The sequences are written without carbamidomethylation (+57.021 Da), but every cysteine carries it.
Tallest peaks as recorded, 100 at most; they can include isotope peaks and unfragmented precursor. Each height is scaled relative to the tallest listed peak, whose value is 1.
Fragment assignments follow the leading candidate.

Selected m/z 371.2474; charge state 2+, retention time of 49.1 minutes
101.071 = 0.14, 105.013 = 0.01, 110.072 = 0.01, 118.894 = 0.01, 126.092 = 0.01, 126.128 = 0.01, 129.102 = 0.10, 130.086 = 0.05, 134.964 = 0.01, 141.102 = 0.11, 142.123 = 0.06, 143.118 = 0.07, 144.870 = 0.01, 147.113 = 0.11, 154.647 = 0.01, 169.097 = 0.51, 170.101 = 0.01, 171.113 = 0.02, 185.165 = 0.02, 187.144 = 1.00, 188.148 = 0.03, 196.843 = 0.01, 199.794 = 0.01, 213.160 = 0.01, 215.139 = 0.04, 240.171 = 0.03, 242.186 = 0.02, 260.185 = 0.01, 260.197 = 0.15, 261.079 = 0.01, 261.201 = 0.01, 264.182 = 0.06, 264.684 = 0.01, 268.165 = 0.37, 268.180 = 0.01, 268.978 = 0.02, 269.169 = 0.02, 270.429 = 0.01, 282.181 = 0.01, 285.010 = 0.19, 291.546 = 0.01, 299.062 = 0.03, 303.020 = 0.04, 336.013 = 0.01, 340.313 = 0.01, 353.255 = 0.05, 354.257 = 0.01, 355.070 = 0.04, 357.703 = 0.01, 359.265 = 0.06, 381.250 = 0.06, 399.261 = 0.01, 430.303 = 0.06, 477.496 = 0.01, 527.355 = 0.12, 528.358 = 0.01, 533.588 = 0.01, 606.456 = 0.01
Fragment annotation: 147.113 (y(1)), 260.197 (y(2)), 359.265 (y(3)), 430.303 (y(4)), 527.355 (y(5)), 264.182 (y(5)++), 215.139 (b(2)), 129.102 (y(1)-H2O), 130.086 (y(1)-NH3), 242.186 (y(2)-H2O), 187.144 (a(2)), 141.102 (int. PA-CO), 143.118 (int. AV-CO), 169.097 (int. PA), 171.113 (int. AV), 185.165 (int. VL-CO), 213.160 (int. VL), 268.165 (int. PAV), 282.181 (int. LPA), 381.250 (int. LPAV), 170.101 (int. PA 13C), 188.148 (a(2) 13C), 261.201 (y(2) 13C), 264.684 (y(5)++ 13C), 269.169 (int. PAV 13C), 528.358 (y(5) 13C)
Proposed peptide: TLPAVLK 0.98
Mods: none
Formula: C35H64N8O9
Monoisotopic mass: 740.4796 Da
Precursor error: +0.8 ppm
Explained intensity: 81%
Cleavages seen: 5 of 6
Residues the ladder does not order: T1-L2

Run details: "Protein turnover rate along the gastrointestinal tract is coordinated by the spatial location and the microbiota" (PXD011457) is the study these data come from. The sample material stems from Mus musculus. Conditions of this sample: fraction: SAX fraction pH 11. Protein cleavage by trypsin. Fragmentation technique: HCD.